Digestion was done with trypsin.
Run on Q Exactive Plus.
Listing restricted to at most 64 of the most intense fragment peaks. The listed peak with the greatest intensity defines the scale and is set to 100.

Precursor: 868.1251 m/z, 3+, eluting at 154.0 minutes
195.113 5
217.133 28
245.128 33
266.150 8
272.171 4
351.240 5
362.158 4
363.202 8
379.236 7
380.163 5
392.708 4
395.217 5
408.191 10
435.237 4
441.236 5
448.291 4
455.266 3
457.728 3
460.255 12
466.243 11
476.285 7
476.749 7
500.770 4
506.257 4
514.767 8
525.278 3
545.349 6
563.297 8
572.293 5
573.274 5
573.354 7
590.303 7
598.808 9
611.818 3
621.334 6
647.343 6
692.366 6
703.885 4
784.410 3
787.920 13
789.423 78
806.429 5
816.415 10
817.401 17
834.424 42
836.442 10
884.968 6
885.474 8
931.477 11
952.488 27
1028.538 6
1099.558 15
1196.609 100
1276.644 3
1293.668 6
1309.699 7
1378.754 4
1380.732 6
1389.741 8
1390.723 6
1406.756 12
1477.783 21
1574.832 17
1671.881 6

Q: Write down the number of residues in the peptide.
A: Residue count: 23.

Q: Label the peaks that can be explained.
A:
mz,ion
195.11,internal-PP
217.13,internal-PF-CO
245.13,internal-PF
266.15,internal-PPA
272.17,y2
362.16,b3-H2O
363.20,internal-PPPA
379.24,internal-PPAL
380.16,b3
395.22,y7^2
408.19,internal-PFY
435.24,y3
455.27,internal-PLPF
457.73,b8-NH3^2
460.26,internal-PPPPA
466.24,b8^2
476.29,internal-PPPAL
476.75,y8^2
506.26,b9-NH3^2
514.77,b9^2
563.30,b10^2
572.29,b5-H2O
573.27,b5-NH3
590.30,b5
598.81,y10^2
611.82,b11^2
621.33,y5
647.34,b12^2
692.37,y6
703.89,b13^2
787.92,y14^2
789.42,y7
806.43,a7
816.42,b7-H2O
817.40,b7-NH3
834.42,b7
836.44,y15^2
884.97,y16^2
885.47,y16^2+i
931.48,b8
952.49,y8
1028.54,b9
1099.56,y9
1196.61,y10
1276.64,b12-NH3
1293.67,b12
1309.70,y11
1378.75,a13
1380.73,y12
1389.74,b13-NH3
1406.76,b13
1477.78,y13
1574.83,y14
1671.88,y15

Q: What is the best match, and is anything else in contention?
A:
1. QNHPLPFPPPPALPFYPASVYPR (confidence 99%)